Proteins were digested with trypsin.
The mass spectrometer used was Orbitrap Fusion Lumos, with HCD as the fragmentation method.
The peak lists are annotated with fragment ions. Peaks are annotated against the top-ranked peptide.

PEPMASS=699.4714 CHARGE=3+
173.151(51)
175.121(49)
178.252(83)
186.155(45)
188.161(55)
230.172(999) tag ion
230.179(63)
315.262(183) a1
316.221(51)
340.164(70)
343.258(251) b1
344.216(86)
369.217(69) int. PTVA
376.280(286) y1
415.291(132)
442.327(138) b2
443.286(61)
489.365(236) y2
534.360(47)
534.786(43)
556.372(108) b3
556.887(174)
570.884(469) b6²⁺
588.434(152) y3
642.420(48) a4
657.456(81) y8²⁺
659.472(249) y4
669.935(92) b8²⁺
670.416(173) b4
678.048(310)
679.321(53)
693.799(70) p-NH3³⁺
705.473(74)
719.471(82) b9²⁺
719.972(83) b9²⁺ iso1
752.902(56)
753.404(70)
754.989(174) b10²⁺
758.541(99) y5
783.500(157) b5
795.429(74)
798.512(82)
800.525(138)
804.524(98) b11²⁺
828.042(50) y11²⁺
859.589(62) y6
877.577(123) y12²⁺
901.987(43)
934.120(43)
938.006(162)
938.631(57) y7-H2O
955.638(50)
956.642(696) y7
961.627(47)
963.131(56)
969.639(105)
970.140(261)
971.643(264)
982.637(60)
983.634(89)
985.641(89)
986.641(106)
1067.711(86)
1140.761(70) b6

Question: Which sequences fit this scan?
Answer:
1. [TMT6plex]-IVNNLK[TMT6plex]PTVAVLK[TMT6plex], probability 99%